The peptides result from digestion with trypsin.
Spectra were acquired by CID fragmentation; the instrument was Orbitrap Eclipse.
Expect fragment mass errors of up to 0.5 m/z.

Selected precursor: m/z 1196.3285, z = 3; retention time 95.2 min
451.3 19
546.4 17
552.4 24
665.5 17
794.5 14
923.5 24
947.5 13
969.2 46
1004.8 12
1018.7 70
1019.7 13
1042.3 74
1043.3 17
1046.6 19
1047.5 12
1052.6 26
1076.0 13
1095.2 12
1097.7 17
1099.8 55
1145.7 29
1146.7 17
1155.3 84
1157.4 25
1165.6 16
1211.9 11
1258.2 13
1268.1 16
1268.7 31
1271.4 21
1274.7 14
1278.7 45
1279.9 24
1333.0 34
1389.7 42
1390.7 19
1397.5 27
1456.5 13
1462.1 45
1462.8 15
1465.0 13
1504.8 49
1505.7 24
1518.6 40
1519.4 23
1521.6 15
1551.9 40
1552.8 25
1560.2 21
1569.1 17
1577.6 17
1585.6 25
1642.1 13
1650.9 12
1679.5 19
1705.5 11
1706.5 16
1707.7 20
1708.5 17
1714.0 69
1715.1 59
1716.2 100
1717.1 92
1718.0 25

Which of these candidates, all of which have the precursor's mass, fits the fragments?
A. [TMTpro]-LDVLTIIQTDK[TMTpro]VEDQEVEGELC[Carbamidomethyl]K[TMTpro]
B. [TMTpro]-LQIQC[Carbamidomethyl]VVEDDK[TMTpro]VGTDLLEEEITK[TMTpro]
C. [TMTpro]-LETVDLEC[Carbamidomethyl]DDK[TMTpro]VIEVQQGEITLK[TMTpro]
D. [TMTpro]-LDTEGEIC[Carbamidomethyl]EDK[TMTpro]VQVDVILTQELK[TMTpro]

Candidate B, [TMTpro]-LQIQC[Carbamidomethyl]VVEDDK[TMTpro]VGTDLLEEEITK[TMTpro]. Matched b and y ions per candidate: 6 for A, 35 for B, 7 for C and 5 for D.

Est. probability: 99%
Assignments: {"451.3": "y1", "552.4": "y2", "665.5": "y3", "794.5": "y4", "923.5": "y5", "1052.6": "y6", "1165.6": "y7", "1278.7": "y8", "1551.9": "y11", "1650.9": "y12", "1042.3": "y13^2", "1099.8": "y14^2", "1157.4": "y15^2", "1271.4": "y17^2", "1465.0": "y20^2", "1521.6": "y21^2", "1585.6": "y22^2", "546.4": "b2", "947.5": "b5", "1046.6": "b6", "1145.7": "b7", "1274.7": "b8", "1389.7": "b9", "1504.8": "b10", "969.2": "b11^2", "1018.7": "b12^2", "1097.7": "b14^2", "1155.3": "b15^2", "1211.9": "b16^2", "1268.1": "b17^2", "1333.0": "b18^2", "1397.5": "b19^2", "1462.1": "b20^2", "1518.6": "b21^2", "1569.1": "b22^2", "1047.5": "b6 M+1", "1146.7": "b7 M+1", "1279.9": "y8 M+1", "1390.7": "b9 M+1", "1505.7": "b10 M+1", "1552.8": "y11 M+1"}